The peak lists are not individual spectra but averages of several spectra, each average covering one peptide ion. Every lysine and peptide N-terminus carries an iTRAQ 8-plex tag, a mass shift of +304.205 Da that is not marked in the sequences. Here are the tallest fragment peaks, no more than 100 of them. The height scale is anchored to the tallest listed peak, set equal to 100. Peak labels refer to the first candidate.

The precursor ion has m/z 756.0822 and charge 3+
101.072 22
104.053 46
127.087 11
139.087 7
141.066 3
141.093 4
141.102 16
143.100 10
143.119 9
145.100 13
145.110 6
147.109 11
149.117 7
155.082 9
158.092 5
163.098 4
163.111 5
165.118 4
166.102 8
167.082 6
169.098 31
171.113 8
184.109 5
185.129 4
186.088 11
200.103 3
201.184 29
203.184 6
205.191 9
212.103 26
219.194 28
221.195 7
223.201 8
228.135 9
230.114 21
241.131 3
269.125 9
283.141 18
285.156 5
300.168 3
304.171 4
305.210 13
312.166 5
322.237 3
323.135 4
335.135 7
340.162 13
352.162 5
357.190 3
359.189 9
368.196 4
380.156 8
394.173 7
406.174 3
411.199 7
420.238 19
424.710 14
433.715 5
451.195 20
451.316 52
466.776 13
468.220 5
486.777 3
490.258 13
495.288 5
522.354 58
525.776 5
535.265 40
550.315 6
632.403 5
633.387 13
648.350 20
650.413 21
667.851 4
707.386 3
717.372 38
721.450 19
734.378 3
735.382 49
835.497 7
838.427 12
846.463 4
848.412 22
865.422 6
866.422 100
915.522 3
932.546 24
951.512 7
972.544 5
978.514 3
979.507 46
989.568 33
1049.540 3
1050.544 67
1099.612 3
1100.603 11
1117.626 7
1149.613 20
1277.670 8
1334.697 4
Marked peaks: [(451.316, "y1"), (522.354, "y2"), (650.413, "y3"), (721.450, "y4"), (835.497, "y5"), (932.546, "y6"), (466.776, "y6²⁺"), (989.568, "y7"), (495.288, "y7²⁺"), (1117.626, "y8"), (420.238, "b1"), (535.265, "b2"), (648.350, "b3"), (735.382, "b4"), (866.422, "b5"), (979.507, "b6"), (1050.544, "b7"), (1149.613, "b8"), (1277.670, "b9"), (1334.697, "b10"), (632.403, "y3-H2O"), (633.387, "y3-NH3"), (915.522, "y6-NH3"), (972.544, "y7-NH3"), (486.777, "y7-NH3²⁺"), (1100.603, "y8-NH3"), (717.372, "b4-H2O"), (848.412, "b5-H2O"), (707.386, "a4"), (838.427, "a5"), (951.512, "a6"), (127.087, "GP-CO internal"), (143.119, "AV-CO internal"), (155.082, "GP internal"), (158.092, "QG-CO internal"), (171.113, "AV internal"), (184.109, "PN-CO internal"), (185.129, "IA internal"), (186.088, "QG internal"), (200.103, "AQ internal"), (212.103, "PN internal"), (228.135, "VQ internal"), (269.125, "GPN internal"), (283.141, "QGP internal"), (285.156, "VQG internal"), (340.162, "GPNA internal"), (411.199, "PNAQ internal"), (101.072, "Imm-Q"), (104.053, "Imm-M"), (305.210, "cleaved tag")]
Rank 1: DDLSMIAVQGPNAQAK [high]
Mods: only the fixed ones
Calculated monoisotopic mass: 2265.2248 Da
Intensity explained: 70%
Bonds covered: 15 of 15
Order not fixed by the main ion series: none

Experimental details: Taxonomy: Escherichia coli. Ions fragmented via HCD.